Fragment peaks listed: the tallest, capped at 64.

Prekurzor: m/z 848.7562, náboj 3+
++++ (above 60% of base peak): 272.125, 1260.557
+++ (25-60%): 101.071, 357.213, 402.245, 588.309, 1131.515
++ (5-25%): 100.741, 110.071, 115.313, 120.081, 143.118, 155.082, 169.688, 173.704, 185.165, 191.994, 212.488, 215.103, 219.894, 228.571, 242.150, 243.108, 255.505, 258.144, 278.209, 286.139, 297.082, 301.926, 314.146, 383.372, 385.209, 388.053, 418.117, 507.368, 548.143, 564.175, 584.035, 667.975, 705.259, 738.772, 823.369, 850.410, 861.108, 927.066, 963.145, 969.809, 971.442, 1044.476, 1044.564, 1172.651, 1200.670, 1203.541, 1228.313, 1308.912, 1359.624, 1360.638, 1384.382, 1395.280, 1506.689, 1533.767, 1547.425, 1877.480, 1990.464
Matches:
1. VDGIVIQANQFVESGHFDADNIR - high, 99%
PTMs: none; Intensity explained: 46%; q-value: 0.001; Source protein: Spectrin alpha (MGAL_10B045158, A0A8B6D810); Residues: 743-765; Taxon: Mytilus galloprovincialis; Order taken from the database: V1-D2, V5-Q10, G15-H16, F17-D18, A19-D20, N21-R23
Labelled peaks: 272.125 is b3, 1260.557 is y11, 588.309 is y5, 402.245 is y3, 1131.515 is y10, 101.071 is imm(Q), 357.213 is a4, 1506.689 is y13, 1360.638 is y12 iso1, 1359.624 is y12, 215.103 is b2, 314.146 is internal-QAN, 286.139 is internal-DGI, 385.209 is b4, 850.410 is y7, 120.081 is imm(F), 1044.476 is y9, 110.071 is imm(H)

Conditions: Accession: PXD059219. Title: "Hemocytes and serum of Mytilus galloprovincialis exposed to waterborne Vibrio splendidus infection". The sample originates from Mytilus galloprovincialis. The sample: run type: fraction series; material: hemocytes; tmt mix: 5 control and 5 Vibrio splendidus infected pools; fraction: high pH fraction 3. Protease: trypsin. The mass spectrometer used for acquisition was LTQ Orbitrap Elite.